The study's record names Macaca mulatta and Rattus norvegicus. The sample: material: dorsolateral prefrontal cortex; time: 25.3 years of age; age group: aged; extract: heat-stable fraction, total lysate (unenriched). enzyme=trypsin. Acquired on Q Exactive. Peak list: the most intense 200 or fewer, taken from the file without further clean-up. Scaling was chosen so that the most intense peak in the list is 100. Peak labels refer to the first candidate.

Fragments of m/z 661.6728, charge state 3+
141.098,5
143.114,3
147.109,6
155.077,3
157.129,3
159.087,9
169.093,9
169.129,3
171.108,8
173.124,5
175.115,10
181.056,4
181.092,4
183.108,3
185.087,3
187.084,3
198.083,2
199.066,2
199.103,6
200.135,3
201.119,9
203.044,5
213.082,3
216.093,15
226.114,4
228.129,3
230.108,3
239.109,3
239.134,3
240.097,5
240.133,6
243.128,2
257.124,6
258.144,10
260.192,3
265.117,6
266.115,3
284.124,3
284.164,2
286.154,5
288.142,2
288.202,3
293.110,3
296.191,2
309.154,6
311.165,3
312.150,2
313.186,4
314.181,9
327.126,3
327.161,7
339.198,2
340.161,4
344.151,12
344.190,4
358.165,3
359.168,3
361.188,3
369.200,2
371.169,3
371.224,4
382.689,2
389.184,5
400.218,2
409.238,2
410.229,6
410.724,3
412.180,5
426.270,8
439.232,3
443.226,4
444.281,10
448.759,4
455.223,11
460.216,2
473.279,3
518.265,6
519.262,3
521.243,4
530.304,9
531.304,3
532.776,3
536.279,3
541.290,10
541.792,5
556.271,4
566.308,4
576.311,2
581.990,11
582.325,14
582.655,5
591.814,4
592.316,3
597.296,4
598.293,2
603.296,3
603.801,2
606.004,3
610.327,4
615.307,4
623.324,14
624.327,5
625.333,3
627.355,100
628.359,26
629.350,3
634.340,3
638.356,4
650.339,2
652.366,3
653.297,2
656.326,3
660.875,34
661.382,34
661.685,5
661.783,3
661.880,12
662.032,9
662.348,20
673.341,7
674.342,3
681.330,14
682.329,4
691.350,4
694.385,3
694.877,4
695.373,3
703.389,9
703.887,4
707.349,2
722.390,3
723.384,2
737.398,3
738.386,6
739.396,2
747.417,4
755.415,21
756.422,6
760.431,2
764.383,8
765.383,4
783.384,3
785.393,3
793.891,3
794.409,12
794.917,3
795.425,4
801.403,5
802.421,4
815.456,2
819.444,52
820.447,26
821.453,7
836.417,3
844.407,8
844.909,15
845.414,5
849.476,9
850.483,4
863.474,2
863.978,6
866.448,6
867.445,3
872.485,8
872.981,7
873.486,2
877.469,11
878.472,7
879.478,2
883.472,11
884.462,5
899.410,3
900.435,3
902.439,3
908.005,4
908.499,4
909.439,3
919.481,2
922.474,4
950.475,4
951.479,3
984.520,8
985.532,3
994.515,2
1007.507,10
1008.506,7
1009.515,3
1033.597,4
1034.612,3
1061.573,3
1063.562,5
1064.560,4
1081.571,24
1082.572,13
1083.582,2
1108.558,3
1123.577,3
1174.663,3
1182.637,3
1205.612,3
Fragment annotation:
y2+ +LR	288.202
y4+ +GQ	473.279
y5+ +G	530.304
y6+ +P	627.355
y6++	314.181
y7+ +Q	755.415
y8+ +Q	883.472
y9+ +T	984.520
y10+ +P	1081.571
y10++	541.290
y11++ +T	591.814
y16++	884.462
b3+ +SQQ	344.151
b4+ +V	443.226
b6+ +TA	615.307
b8+ +WT	902.439
y6-NH3+	610.327
y7-NH3+	738.386
y8-NH3+	866.448
y10-H2O+	1063.562
y10-NH3++	532.776
b3-NH3+	327.126
b6-H2O+	597.296
b7-H2O+	783.384
int(QPGG)	340.161
int(TAW)	359.168
int(QVTA)	400.218
int(PTQQ)	455.223
int(TAWT)	460.216
y5+ M+1	531.304
y10++ M+1	541.792
y11++ M+1	592.316
y6+ M+1	628.359
y7-NH3+ M+1	739.396
y7+ M+1	756.422
y8-NH3+ M+1	867.445
y9+ M+1	985.532
y10-H2O+ M+1	1064.560
y10+ M+1	1082.572
y10+ M+2	1083.582
Match: SQQVTAWTPTQQPGGQLR, 99%
PTMs: none
Theoretical neutral mass: 1981.9970 Da
Precursor error: -0.2 ppm
Bond coverage: 13 of 17
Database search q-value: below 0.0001
Protein match: WAS/WASL interacting protein family member 3 (WIPF3, A0A1D5RB54)
Position in protein: 392-409
Species: Macaca mulatta
Precursor neutral mass: 1981.997 Da